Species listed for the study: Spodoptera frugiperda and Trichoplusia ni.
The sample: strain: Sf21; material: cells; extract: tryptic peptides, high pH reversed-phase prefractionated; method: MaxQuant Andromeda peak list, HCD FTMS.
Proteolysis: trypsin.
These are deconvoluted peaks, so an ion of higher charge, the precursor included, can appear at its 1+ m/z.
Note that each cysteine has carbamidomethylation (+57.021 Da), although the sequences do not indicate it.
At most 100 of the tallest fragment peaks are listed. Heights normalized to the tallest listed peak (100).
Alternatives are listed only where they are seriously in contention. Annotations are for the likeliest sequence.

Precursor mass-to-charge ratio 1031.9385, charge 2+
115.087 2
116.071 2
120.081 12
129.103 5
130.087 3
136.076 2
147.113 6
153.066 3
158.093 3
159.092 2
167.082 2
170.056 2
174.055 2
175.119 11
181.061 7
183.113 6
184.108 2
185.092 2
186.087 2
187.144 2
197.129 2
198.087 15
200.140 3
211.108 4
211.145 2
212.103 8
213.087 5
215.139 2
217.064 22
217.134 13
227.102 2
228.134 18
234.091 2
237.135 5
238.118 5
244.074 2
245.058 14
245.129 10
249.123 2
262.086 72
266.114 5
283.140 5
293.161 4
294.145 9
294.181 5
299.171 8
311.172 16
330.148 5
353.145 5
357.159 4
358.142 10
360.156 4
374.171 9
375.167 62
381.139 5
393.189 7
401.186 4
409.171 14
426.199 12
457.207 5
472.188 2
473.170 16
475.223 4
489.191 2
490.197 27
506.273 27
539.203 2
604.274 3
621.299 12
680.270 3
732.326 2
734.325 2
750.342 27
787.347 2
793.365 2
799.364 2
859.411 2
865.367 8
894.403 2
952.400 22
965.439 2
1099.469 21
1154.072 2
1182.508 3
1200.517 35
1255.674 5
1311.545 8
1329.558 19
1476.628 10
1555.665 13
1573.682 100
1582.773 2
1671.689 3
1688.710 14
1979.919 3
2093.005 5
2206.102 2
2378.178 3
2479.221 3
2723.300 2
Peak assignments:
175.119 → y1+ +R
393.189 → y2+ +W[+31.9898]
506.273 → y3+ +I
621.299 → y4+ +D
750.342 → y5+ +E
865.367 → y6+ +D
952.400 → y7+ +S
1099.469 → y8+ +F
1200.517 → y9+ +T
1329.558 → y10+ +E
1476.628 → y11+ +F
1573.682 → y12+ +P
787.347 → y12++
1688.710 → y13+ +D
262.086 → b2+ +M[+15.9949]N
375.167 → b3+ +L
490.197 → b4+ +D
734.325 → b6+ +PF
158.093 → y1-NH3+
604.274 → y4-NH3+
732.326 → y5-H2O+
1182.508 → y9-H2O+
1311.545 → y10-H2O+
1555.665 → y12-H2O+
1671.689 → y13-NH3+
198.087 → b2-CH4SO+
244.074 → b2-H2O+
245.058 → b2-NH3+
311.172 → b3-CH4SO+
357.159 → b3-H2O+
358.142 → b3-NH3+
426.199 → b4-CH4SO+
472.188 → b4-H2O+
473.170 → b4-NH3+
799.364 → b7-CH4SO+
234.091 → a2+
185.092 → int DP-CO
200.140 → int NL-CO
213.087 → int DP
217.134 → int PF-CO
228.134 → int NL
245.129 → int PF
249.123 → int TF
360.156 → int DPF
374.171 → int PFE
475.223 → int PFET
120.081 → immonium F
159.092 → immonium W
What it could be:
1. M[+15.9949]NLDPFETFSDEDIW[+31.9898]R - 90%
Modifications: oxidation on M1 and dioxidation on W15; Elemental formula: C90H127N21O33S; Matched intensity: 76%; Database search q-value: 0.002